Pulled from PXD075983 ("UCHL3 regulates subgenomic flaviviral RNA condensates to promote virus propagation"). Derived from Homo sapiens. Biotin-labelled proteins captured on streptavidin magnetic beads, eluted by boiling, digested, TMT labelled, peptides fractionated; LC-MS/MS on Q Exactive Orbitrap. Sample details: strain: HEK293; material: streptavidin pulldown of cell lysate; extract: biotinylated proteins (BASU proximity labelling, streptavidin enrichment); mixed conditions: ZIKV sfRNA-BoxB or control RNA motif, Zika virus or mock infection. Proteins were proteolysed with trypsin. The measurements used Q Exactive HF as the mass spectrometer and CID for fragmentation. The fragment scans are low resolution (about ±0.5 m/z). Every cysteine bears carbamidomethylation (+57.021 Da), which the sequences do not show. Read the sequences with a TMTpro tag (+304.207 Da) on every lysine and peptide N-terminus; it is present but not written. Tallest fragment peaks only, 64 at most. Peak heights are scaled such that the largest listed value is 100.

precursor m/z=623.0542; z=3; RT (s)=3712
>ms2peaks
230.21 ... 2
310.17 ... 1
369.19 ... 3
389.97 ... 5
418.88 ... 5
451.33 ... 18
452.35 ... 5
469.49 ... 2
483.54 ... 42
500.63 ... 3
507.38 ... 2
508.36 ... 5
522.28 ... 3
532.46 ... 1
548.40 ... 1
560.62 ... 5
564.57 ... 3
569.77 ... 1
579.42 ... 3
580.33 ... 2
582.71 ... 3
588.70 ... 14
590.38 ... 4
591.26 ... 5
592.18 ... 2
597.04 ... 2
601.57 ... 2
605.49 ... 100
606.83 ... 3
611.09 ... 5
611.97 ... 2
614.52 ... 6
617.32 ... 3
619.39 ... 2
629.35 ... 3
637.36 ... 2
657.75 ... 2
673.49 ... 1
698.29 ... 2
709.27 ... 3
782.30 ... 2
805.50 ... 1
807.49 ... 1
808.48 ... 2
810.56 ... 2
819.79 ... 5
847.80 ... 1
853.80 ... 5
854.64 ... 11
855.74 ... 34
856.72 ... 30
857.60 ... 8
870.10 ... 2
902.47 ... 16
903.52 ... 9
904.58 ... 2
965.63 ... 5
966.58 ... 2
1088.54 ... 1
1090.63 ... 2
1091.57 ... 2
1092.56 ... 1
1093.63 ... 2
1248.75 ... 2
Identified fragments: [(451.33, "y1"), (522.28, "y2"), (902.47, "y6"), (369.19, "b1(2+)"), (418.88, "b2(2+)"), (965.63, "b3"), (483.54, "b3(2+)"), (560.62, "b5(2+)"), (507.38, "y7-H2O(2+)"), (617.32, "precursor-H2O(3+)"), (452.35, "y1 M+1"), (903.52, "y6 M+1"), (966.58, "b3 M+1")]
Interpretation: KVEPGEPAK, 99%
Modifications: only the fixed ones; Theoretical neutral mass: 1866.1396 Da; Error: +0.6 ppm; Share of listed intensity explained: 28%; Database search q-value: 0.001; Taxon: Homo sapiens; Neutral mass: 1866.141 Da